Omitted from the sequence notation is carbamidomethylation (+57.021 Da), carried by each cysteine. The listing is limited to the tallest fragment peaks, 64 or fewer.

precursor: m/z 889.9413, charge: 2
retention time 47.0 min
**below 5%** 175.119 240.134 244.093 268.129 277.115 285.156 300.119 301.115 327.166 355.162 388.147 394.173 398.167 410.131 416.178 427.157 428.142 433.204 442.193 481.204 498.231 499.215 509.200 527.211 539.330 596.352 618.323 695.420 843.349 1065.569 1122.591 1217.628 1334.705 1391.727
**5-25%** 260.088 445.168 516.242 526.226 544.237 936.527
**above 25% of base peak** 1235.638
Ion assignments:
175.12	y1 +R
539.33	y5
596.35	y6 +G
695.42	y7 +V
936.53	y10 +P(+15.99)GA
1065.57	y11 +E
1122.59	y12 +G
1235.64	y13 +P(+15.99)
618.32	y13++
1334.71	y14 +V
1391.73	y15 +G
260.09	b3 +SGD
388.15	b4 +Q
445.17	b5 +G
544.24	b6 +V
843.35	b9 +P(+15.99)GE
1217.63	y13-H2O
427.16	b5-H2O
428.14	b5-NH3
526.23	b6-H2O
527.21	b6-NH3
516.24	a6
244.09	int. DQ
285.16	int. QGV
300.12	int. P(+15.99)GE
301.12	int. GDQ
327.17	int. GVP(+15.99)G
Plausible peptides:
#1 SGDQGVP(+15.99)GEP(+15.99)GAVGPLGPR (prob. 75%)
Neutral mass: 1777.868 Da

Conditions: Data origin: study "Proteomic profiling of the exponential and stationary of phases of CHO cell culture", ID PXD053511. Material from Cricetulus griseus was analysed. Conditions of this sample: strain: CHO-K1GS (non-antibody producing); material: cell pellet; medium: CD FortiCHO with 4 mM L-glutamine; treatment: cycloheximide before harvest; dose: 100 µg/ml for 5 min; time: 96 h (exponential phase). Proteins were proteolysed with trypsin. Instrument: Orbitrap Eclipse, HCD.